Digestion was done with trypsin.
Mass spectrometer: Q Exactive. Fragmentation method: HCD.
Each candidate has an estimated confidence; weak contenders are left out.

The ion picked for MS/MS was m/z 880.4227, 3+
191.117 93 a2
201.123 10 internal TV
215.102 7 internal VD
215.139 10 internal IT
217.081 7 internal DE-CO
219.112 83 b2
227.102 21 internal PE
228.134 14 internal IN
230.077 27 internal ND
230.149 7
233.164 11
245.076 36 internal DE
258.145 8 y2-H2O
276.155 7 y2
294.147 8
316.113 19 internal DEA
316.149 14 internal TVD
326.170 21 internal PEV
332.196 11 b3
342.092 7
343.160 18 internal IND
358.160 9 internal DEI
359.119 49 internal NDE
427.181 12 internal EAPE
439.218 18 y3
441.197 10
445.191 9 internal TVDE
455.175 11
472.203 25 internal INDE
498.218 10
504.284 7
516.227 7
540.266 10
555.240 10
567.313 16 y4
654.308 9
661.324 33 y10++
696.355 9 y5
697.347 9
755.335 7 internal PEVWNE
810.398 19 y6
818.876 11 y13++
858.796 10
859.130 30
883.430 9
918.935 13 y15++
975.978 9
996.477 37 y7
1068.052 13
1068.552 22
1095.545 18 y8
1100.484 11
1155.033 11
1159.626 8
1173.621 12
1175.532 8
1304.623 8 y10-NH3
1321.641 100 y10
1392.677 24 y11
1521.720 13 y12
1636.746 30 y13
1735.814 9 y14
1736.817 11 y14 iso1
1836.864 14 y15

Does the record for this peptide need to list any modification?
No.

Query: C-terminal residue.
K, lysine.

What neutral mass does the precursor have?
From (m/z − 1.00728) × 3 we get 2638.246 Da.

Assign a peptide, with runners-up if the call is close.
AFINDEITVDEAPEVWNEKYEK 99%

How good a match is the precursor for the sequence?
m/z (calc) = 880.4219; error = +0.9 ppm.

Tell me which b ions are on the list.
b2 and b3.

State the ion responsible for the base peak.
It is y10 at m/z 1321.641: the last 10 residues (PEVWNEKYEK), charge 1+.